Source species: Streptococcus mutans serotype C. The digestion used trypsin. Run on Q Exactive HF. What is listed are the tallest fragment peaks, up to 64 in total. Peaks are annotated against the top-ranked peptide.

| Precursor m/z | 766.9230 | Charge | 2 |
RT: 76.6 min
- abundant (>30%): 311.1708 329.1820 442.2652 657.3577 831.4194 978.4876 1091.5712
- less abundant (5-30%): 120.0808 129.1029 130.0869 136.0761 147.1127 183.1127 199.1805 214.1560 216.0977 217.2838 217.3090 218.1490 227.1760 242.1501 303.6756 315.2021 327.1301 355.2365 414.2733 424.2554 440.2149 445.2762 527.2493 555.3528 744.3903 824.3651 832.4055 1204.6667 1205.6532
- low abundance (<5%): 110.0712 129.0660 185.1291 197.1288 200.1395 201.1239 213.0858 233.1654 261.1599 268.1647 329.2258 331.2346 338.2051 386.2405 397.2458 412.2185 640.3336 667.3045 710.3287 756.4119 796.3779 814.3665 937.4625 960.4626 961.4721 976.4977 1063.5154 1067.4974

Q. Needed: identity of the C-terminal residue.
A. K, lysine.

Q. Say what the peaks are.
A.
147.11 y(1) +K
218.15 y(2) +A
331.23 y(3) +L
445.28 y(4) +N
657.36 y(6) +PD
744.39 y(7) +S
831.42 y(8) +S
978.49 y(9) +F
1091.57 y(10) +I
1204.67 y(11) +L
201.12 b(2) +LS
329.18 b(3) +Q
442.27 b(4) +L
555.35 b(5) +I
129.10 y(1)-H2O
130.09 y(1)-NH3
200.14 y(2)-H2O
640.33 y(6)-NH3
961.47 y(9)-NH3
183.11 b(2)-H2O
311.17 b(3)-H2O
424.26 b(4)-H2O
414.27 a(4)
185.13 internal-LA
199.18 internal-LI-CO
213.09 internal-PD
214.16 internal-QL-CO
216.10 internal-SQ
227.18 internal-LI
233.17 internal-IF-CO
242.15 internal-QL
261.16 internal-IF
327.13 internal-PDN
355.24 internal-QLI
440.21 internal-PDNL
120.08 F immonium

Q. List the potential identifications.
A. LSQLIFSSPDNLAK (99%)

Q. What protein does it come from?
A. Dephospho-CoA kinase (coaE, Q8DSZ0), residues 70 to 83.

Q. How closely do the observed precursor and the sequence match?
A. With a calculated m/z of 766.9196, the error comes to +4.5 ppm.

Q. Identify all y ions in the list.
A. y1, y2, y3, y4, y6, y7, y8, y9, y10 and y11.